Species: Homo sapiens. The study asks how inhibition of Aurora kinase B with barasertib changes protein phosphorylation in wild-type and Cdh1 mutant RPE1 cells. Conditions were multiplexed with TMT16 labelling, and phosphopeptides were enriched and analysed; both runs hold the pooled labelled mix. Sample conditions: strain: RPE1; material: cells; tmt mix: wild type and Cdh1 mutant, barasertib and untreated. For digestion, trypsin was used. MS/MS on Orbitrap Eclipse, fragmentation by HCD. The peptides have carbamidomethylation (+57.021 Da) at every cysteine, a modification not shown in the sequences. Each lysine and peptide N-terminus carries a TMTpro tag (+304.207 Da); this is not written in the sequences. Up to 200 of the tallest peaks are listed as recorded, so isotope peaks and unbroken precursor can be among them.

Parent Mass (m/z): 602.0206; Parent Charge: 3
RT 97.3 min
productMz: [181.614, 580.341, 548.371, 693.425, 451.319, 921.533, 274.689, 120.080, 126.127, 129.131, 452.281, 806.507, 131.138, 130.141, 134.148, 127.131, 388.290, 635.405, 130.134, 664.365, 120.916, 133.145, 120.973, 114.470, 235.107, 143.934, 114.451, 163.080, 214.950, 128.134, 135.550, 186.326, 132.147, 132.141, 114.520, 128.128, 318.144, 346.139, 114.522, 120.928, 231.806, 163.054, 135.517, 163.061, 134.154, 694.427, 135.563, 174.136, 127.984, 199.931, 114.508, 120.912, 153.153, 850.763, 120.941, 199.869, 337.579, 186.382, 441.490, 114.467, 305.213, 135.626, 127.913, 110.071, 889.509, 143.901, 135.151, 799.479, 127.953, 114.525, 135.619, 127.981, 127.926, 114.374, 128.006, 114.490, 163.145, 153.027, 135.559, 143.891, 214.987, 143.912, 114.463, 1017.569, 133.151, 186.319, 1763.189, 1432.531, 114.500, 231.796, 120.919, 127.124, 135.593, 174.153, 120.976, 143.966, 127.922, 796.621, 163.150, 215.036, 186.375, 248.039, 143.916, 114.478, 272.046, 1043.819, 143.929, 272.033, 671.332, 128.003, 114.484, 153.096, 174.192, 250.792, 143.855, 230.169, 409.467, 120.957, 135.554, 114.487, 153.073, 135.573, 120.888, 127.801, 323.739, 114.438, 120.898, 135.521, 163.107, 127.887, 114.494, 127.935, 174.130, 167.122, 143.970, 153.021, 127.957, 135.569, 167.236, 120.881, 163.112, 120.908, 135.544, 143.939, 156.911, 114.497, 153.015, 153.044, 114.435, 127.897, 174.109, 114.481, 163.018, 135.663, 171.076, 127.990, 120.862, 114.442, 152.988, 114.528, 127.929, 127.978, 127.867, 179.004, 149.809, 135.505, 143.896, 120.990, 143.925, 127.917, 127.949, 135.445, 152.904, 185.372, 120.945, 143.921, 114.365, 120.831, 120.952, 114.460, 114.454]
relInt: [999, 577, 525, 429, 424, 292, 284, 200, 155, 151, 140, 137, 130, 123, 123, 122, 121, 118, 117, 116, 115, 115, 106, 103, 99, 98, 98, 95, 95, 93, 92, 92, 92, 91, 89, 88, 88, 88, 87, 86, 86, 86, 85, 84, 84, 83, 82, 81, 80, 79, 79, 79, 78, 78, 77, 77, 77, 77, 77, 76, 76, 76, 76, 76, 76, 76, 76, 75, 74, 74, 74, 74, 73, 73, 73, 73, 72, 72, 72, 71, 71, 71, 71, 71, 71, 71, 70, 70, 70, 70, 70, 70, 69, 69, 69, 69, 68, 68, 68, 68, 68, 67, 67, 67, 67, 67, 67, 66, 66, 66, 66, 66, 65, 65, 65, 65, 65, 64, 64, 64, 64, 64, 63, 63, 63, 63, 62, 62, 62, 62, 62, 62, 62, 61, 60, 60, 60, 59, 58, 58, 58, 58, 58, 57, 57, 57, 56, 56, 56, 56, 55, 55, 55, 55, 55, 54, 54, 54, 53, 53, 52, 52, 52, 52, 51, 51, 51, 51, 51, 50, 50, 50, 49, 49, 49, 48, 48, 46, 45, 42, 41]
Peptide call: FQILDFTSPK (99%)
PTMs: only the fixed ones | Formula: C73[13C]14H136N14[15N]4O22 | Monoisotopic mass: 1803.0428 Da | Error: -1.5 ppm | Backbone bonds with an ion: 8 of 9 | Protein's organism: Homo sapiens | Neutral mass: 1803.040 Da
Ions assigned: imm(F) at 120.080, reporter at 126.127, reporter at 127.124, reporter at 127.131, reporter at 128.128, reporter at 128.134, reporter at 129.131, reporter at 130.134, reporter at 130.141, reporter at 131.138, reporter at 132.141, reporter at 132.147, reporter at 133.145, reporter at 133.151, reporter at 134.148, reporter at 134.154, reporter at 135.151, y2(2+) at 274.689, intact tag at 305.213, y1 at 451.319, b1 at 452.281, y2 at 548.371, b2 at 580.341, y3 at 635.405, b3 at 693.425, b3 M+1 at 694.427, b4 at 806.507, b5 at 921.533